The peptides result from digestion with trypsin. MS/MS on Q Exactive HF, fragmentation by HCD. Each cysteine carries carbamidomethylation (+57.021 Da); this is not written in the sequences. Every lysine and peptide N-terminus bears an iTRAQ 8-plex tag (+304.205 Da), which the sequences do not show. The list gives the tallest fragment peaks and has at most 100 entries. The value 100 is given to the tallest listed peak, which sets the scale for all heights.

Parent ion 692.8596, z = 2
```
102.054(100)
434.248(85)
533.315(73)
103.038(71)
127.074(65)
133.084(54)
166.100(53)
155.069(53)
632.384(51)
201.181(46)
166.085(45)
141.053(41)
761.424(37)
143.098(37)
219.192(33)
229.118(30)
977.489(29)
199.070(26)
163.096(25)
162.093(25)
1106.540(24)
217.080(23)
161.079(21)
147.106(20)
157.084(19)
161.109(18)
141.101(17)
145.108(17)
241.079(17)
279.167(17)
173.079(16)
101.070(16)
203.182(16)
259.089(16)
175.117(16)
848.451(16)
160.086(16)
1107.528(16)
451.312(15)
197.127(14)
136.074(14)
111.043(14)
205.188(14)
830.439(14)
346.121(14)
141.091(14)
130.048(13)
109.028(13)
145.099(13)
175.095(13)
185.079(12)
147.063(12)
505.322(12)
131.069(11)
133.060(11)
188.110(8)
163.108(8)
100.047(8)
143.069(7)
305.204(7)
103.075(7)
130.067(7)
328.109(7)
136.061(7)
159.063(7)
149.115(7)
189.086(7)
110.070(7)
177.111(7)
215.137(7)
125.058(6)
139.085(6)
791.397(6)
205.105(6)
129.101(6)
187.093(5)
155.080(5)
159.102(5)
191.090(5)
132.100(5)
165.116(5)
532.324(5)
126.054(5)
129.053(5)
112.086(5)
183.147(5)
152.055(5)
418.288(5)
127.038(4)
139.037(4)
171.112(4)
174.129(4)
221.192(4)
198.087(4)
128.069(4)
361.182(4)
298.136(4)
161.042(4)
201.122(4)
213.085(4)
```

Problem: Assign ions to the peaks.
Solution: y1 at 166.085 | y2 at 279.167 | b1 at 434.248 | b2 at 533.315 | b3 at 632.384 | b4 at 761.424 | b5 at 848.451 | b6 at 977.489 | b7 at 1106.540 | b5-H2O at 830.439 | a2 at 505.322 | int(ESE-H2O) at 328.109 | int(ESE) at 346.121 | immonium E at 102.054

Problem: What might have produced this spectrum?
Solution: EVVESEELF (0.99)

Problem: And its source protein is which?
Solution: Ribosome maturation protein SBDS (CG8549-RA, B5RJ18), residues 252 to 260 (shared; other genes: 1).

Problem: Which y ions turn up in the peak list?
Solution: y1 and y2.

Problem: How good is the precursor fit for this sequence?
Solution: From the calculated m/z, 692.8611, an error of -2.2 ppm follows.

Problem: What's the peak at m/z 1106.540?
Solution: That peak, m/z 1106.540, is b7: the first 7 residues (EVVESEE), charge 1+.